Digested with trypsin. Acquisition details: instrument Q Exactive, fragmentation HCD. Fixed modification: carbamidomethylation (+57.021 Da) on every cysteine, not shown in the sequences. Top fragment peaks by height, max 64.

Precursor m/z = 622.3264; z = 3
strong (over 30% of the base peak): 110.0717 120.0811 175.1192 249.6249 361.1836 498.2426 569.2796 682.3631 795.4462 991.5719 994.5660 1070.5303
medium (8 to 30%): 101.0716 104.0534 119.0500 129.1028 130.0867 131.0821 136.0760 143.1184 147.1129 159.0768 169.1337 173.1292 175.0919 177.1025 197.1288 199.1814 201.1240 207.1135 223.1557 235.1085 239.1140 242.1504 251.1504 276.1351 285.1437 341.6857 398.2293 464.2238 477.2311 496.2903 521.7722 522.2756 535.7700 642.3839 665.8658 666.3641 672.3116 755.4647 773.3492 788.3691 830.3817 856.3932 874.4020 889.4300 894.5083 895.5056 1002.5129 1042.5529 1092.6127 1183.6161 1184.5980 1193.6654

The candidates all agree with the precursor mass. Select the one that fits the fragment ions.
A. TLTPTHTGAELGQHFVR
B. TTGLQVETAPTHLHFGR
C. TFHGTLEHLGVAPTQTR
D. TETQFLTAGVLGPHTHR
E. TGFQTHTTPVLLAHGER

E.

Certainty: 99%
Ion assignments:
m/z 101.0716: imm Q
m/z 110.0717: imm H
m/z 120.0811: imm F
m/z 131.0821: a2
m/z 159.0768: b2
m/z 169.1337: PV-CO internal
m/z 175.1192: y1
m/z 197.1288: PV internal
m/z 239.1140: TH internal
m/z 249.6249: y4++
m/z 276.1351: y5-H2O++
m/z 285.1437: y5++
m/z 341.6857: y6++
m/z 361.1836: y3
m/z 398.2293: y7++
m/z 477.2311: b9-H2O++
m/z 496.2903: y9++
m/z 498.2426: y4
m/z 535.7700: b10++
m/z 569.2796: y5
m/z 665.8658: y12++
m/z 666.3641: y12++ isotope
m/z 672.3116: b6
m/z 682.3631: y6
m/z 795.4462: y7
m/z 856.3932: b8-H2O
m/z 874.4020: b8
m/z 894.5083: y8
m/z 991.5719: y9
m/z 1070.5303: b10
m/z 1092.6127: y10
m/z 1183.6161: b11
m/z 1193.6654: y11